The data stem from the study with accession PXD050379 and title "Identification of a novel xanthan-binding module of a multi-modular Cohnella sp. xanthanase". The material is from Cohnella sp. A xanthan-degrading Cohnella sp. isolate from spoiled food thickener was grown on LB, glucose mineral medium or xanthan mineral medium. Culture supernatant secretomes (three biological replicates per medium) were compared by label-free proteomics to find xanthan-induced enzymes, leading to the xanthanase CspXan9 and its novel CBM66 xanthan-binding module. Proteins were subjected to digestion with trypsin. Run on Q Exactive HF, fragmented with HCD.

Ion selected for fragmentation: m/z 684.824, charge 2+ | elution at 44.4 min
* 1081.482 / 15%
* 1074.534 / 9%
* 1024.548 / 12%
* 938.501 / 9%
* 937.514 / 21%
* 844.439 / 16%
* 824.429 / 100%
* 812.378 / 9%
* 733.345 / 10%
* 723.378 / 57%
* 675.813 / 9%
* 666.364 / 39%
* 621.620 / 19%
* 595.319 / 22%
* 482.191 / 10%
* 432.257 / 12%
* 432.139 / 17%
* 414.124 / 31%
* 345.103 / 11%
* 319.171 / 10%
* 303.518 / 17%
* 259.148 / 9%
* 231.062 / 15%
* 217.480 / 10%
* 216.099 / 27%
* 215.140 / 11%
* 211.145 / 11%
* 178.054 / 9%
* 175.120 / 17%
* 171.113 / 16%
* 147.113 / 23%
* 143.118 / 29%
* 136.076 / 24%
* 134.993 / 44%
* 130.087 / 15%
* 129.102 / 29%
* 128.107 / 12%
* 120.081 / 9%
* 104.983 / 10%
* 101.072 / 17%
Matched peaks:
| m/z | ion |
|---|---|
| 175.12 | y_1 +R |
| 319.17 | y_3 +SG |
| 432.26 | y_4 +L |
| 595.32 | y_5 +Y |
| 666.36 | y_6 +A |
| 723.38 | y_7 +G |
| 824.43 | y_8 +T |
| 937.51 | y_9 +L |
| 1024.55 | y_10 +S |
| 231.06 | b_2 +DD |
| 345.10 | b_3 +N |
| 432.14 | b_4 +S |
| 414.12 | b_4-H2O |
| 675.81 | precursor-H2O^2+ |
| 215.14 | internal LT |
| 136.08 | Y immonium |
Likeliest peptide: DDNSLTGAYLSGR (very high)
Mods: none; Intensity explained: 51%; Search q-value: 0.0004; Precursor neutral mass: 1367.633 Da